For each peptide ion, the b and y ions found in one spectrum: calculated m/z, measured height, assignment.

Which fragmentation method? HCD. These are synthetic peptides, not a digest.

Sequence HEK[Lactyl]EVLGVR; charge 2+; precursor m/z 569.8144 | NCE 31
1001.56   772 <y(8)>
964.51   34 <b(8)>
872.52   1000 <y(7)>
865.44   57 <b(7)>
808.42   49 <b(6)>
695.34   88 <b(5)>
672.40   336 <y(6)>
596.27   91 <b(4)>
543.36   206 <y(5)>
501.28   28 <y(8)++>
467.22   97 <b(3)>
444.29   161 <y(4)>
436.76   3 <y(7)++>
433.22   5 <b(7)++>
404.71   2 <b(6)++>
348.17   16 <b(5)++>
331.21   184 <y(3)>
298.64   4 <b(4)++>
274.19   19 <y(2)>
267.11   771 <b(2)>
175.12   350 <y(1)>

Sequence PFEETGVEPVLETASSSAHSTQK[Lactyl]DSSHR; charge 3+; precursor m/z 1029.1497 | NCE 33
1586.76   1000 <b(15)>
1499.68   44 <y(13)>
1412.65   10 <y(12)>
1030.49   22 <y(8)>
750.35   689 <y(13)++>
312.18   192 <y(2)>
175.12   194 <y(1)>

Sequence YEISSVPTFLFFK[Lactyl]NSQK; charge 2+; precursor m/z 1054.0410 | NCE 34
1614.85   21 <y(13)>
1428.75   477 <y(11)>
1331.70   33 <y(10)>
1230.65   66 <y(9)>
1083.58   103 <y(8)>
970.50   197 <y(7)>
823.43   235 <y(6)>
676.36   255 <y(5)>
542.30   25 <y(8)++>
493.23   57 <b(4)>
476.25   180 <y(4)>
406.20   135 <b(3)>
362.20   105 <y(3)>
293.11   1000 <b(2)>
275.17   36 <y(2)>
147.11   75 <y(1)>